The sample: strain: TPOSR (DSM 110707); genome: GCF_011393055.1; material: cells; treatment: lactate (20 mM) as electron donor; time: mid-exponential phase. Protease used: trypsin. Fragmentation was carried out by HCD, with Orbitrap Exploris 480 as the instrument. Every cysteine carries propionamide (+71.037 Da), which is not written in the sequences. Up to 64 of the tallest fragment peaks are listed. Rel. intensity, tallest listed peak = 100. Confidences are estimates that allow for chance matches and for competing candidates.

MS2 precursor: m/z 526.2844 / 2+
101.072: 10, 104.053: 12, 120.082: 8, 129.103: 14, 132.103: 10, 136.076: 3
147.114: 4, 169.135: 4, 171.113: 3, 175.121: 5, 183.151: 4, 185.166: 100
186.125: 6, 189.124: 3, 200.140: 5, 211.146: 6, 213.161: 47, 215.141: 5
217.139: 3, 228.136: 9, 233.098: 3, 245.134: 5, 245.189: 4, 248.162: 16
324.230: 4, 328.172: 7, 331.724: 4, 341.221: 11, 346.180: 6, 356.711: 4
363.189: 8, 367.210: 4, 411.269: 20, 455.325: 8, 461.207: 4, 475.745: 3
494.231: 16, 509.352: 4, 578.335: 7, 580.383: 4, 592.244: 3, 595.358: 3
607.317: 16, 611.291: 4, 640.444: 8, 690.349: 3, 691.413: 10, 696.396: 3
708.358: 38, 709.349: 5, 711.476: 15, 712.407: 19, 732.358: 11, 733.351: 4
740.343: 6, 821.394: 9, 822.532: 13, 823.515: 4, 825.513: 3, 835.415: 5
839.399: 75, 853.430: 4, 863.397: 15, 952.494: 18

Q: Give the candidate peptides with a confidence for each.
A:
#1 VLMTLMDTK (prob. 99%)

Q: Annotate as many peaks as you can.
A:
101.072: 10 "n/a", 104.053: 12 "imm M", 120.082: 8 "n/a", 129.103: 14 "y1-18", 132.103: 10 "n/a", 136.076: 3 "n/a"
147.114: 4 "y1", 169.135: 4 "n/a", 171.113: 3 "n/a", 175.121: 5 "n/a", 183.151: 4 "n/a", 185.166: 100 "a2"
186.125: 6 "n/a", 189.124: 3 "n/a", 200.140: 5 "n/a", 211.146: 6 "n/a", 213.161: 47 "b2", 215.141: 5 "internal-TL"
217.139: 3 "internal-LM-28", 228.136: 9 "n/a", 233.098: 3 "internal-MT", 245.134: 5 "internal-LM", 245.189: 4 "n/a", 248.162: 16 "y2"
324.230: 4 "n/a", 328.172: 7 "internal-LMT-18", 331.724: 4 "n/a", 341.221: 11 "n/a", 346.180: 6 "internal-LMT", 356.711: 4 "n/a"
363.189: 8 "y3", 367.210: 4 "n/a", 411.269: 20 "n/a", 455.325: 8 "n/a", 461.207: 4 "internal-TLMD", 475.745: 3 "n/a"
494.231: 16 "y4", 509.352: 4 "n/a", 578.335: 7 "n/a", 580.383: 4 "n/a", 592.244: 3 "n/a", 595.358: 3 "n/a"
607.317: 16 "y5", 611.291: 4 "n/a", 640.444: 8 "n/a", 690.349: 3 "y6-18", 691.413: 10 "n/a", 696.396: 3 "n/a"
708.358: 38 "y6", 709.349: 5 "n/a", 711.476: 15 "n/a", 712.407: 19 "n/a", 732.358: 11 "n/a", 733.351: 4 "n/a"
740.343: 6 "n/a", 821.394: 9 "y7-18", 822.532: 13 "n/a", 823.515: 4 "n/a", 825.513: 3 "n/a", 835.415: 5 "n/a"
839.399: 75 "y7", 853.430: 4 "n/a", 863.397: 15 "n/a", 952.494: 18 "y8"

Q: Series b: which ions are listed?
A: b2.